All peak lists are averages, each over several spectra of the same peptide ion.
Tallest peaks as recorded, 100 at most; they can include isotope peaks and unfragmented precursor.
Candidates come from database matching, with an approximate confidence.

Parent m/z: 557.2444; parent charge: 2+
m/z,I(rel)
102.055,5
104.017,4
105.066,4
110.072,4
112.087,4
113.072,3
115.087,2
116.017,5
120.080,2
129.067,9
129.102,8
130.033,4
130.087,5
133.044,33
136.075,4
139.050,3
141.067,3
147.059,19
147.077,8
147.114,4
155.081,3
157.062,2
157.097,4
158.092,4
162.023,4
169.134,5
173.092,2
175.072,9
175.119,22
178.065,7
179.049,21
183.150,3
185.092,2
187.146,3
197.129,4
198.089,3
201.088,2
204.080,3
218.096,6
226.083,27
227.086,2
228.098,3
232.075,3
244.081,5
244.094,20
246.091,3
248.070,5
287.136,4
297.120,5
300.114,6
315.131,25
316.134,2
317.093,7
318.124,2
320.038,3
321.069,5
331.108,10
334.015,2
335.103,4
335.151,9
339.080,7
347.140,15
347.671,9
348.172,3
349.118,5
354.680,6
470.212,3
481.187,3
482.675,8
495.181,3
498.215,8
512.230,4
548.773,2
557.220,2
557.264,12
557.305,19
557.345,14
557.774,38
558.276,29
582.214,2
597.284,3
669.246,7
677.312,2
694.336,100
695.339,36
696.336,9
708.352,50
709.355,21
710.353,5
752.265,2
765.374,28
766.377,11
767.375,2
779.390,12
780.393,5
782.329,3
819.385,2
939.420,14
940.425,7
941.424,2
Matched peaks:
- y1, 175.119
- y2, 335.151
- y3, 498.215
- y5, 708.352
- y5(2+), 354.680
- y6, 779.390
- y7, 939.420
- y7(2+), 470.212
- b2, 175.072
- b3, 335.103
- y1-NH3, 158.092
- y2-NH3, 318.124
- y3-NH3, 481.187
- b2-H2O, 157.062
- b3-H2O, 317.093
- a2, 147.077
- immonium R-NH3, 112.087
- immonium C(cam), 133.044
- immonium Y, 136.075
- y5 13C, 709.355
- y5 13C2, 710.353
- y6 13C, 780.393
- y7 13C, 940.425
- y7 13C2, 941.424
Candidate sequences: {"SSC(+57.02)APIYC(+57.02)R": "99%"}
Calculated mass: 1112.4743 Da; Matched intensity: 27%; Cleavages seen: 6 of 8

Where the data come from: The analysed material came from Homo sapiens. Which fragmentation method? HCD.